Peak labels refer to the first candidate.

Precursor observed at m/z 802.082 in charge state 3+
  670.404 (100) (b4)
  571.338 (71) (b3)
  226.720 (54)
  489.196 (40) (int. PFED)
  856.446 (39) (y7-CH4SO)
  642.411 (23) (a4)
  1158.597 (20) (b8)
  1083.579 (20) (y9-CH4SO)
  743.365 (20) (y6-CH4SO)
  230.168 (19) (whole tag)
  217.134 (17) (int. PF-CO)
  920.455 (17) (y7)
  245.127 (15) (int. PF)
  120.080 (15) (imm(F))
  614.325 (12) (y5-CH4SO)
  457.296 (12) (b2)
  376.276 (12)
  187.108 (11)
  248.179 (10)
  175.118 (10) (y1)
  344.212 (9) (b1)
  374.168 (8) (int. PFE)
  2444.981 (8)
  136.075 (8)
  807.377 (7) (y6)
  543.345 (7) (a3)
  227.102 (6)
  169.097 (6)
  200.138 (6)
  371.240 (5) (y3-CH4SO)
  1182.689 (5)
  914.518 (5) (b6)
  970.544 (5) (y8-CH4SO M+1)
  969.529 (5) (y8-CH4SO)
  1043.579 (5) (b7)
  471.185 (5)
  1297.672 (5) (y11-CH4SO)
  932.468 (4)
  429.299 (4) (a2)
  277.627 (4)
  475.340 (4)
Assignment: (tmt)-NLNVPFEDVNILENEM(ox)LR - 99%
Molecular formula: C102[13C]4H171N26[15N]O34S; Monoisotopic mass: 2403.2307 Da; Matched intensity: 78%; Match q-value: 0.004; Observed mass: 2403.224 Da

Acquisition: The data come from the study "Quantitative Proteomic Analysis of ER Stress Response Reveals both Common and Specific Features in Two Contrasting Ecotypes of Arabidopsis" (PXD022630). Sample from Arabidopsis thaliana. Experimental condition: material: whole seedlings. The protein sample was treated with trypsin for digestion. MS/MS on Q Exactive, fragmentation by HCD.